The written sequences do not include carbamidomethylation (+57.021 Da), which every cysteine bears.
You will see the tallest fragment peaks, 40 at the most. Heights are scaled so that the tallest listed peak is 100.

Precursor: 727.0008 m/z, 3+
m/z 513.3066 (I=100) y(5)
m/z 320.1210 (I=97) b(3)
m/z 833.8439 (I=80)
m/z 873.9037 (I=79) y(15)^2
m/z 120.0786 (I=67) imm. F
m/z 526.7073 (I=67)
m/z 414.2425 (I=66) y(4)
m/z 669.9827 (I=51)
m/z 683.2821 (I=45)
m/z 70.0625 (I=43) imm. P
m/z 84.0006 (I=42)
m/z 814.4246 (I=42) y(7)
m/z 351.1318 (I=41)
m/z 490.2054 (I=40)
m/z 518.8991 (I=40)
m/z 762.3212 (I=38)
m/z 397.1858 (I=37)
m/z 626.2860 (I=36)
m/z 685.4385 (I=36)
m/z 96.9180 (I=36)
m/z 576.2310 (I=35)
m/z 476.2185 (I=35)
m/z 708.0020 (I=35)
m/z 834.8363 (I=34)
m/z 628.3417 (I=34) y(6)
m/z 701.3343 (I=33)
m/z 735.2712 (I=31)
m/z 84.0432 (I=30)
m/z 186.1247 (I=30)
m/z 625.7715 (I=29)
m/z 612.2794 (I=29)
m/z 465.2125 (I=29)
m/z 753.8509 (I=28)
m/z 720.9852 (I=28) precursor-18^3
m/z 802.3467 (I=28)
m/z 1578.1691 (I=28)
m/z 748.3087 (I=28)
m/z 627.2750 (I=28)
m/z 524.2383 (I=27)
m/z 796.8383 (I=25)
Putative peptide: GDFISAFFEVVDWDVPAAR, carrying a calcium ion in place of two protons (+37.947 Da) at an undetermined site (40%)

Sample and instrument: Sample: Haloferax mediterranei ATCC 33500. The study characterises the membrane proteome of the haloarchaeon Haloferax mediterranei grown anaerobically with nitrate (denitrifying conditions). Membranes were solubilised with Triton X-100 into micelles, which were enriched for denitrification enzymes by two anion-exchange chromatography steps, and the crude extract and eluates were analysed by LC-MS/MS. Sample conditions: strain: R-4 (ATCC 33500); material: membrane fraction (detergent micelles); genotype: wild type; treatment: anaerobic with 50 mM nitrate (denitrifying); time: 6 days anaerobic incubation; medium: 20% salt water with 0.5% yeast extract; extract: Triton X-100 solubilised membrane proteins; method: reversed-phase peptide LC, positive ESI QTOF, Auto MS/MS. Digestion enzyme: trypsin. Frag. method: CID.